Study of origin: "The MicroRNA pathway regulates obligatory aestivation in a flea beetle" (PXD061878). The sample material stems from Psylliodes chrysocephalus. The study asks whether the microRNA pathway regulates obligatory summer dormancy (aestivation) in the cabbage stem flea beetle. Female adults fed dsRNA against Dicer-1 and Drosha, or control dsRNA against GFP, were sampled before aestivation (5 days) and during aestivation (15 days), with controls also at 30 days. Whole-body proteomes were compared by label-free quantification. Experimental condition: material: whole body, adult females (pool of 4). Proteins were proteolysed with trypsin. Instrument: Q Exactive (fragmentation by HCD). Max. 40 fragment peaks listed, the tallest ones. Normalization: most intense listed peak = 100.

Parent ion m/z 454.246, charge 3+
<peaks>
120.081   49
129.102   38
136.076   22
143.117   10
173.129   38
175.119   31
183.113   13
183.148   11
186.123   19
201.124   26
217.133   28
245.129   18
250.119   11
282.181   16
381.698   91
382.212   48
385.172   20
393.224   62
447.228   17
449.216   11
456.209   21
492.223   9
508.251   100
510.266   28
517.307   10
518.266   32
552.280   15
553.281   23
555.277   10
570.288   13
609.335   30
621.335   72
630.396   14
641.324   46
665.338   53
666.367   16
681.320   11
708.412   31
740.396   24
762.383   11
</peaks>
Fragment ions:
* 175.119 = y1 +R
* 393.224 = y3 +FA
* 508.251 = y4 +D
* 621.335 = y5 +I
* 186.123 = b2 +GK
* 570.288 = b6
* 641.324 = b7 +A
* 740.396 = b8 +V
* 552.280 = b6-18
* 385.172 = internal PTGE
* 456.209 = internal PTGEA
* 555.277 = internal PTGEAV
* 120.081 = imm. F
Best match: GKPTGEAVIDFAR
Probability: 99%
Alternative assignments: -
PTMs: none; Monoisotopic mass: 1359.7147 Da; Matched intensity: 42%; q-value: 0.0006; From protein: Uncharacterized protein (PSYICH_LOCUS4319, A0A9P0GB91); Observed mass: 1359.716 Da